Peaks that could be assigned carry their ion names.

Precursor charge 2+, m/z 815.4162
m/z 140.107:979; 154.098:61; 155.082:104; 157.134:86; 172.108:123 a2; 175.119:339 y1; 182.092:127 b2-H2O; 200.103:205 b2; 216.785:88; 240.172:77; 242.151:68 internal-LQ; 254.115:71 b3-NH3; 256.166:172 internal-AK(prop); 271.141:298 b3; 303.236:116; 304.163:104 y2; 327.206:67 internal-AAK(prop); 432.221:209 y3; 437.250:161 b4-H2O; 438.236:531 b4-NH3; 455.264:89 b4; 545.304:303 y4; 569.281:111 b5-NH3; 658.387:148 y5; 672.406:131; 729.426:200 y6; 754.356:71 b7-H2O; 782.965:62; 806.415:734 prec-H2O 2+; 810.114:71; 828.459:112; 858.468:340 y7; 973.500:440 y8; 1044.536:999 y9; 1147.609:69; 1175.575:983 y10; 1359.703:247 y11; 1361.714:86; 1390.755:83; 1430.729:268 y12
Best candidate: QAAK(prop)MADEAILQER
Confidence: probable
Other contenders: none
Chemical formula: C68H116N20O24S; Calculated monoisotopic mass: 1628.8192 Da; Intensity explained: 78%; Protein match: Nuclear receptor coactivator 5 (NCOA5, Q9HCD5); Location: 312-325; Neutral mass: 1628.818 Da; Order not fixed by the main ion series: Q1-A2

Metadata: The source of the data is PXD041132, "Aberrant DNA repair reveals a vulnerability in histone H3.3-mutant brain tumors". The sample was prepared from Homo sapiens. The sample: strain: U2OS; material: cells (histone gel bands from total extract). Enzymatic digestion was performed using trypsin. Mass spectrometer Q Exactive HF, fragmentation HCD.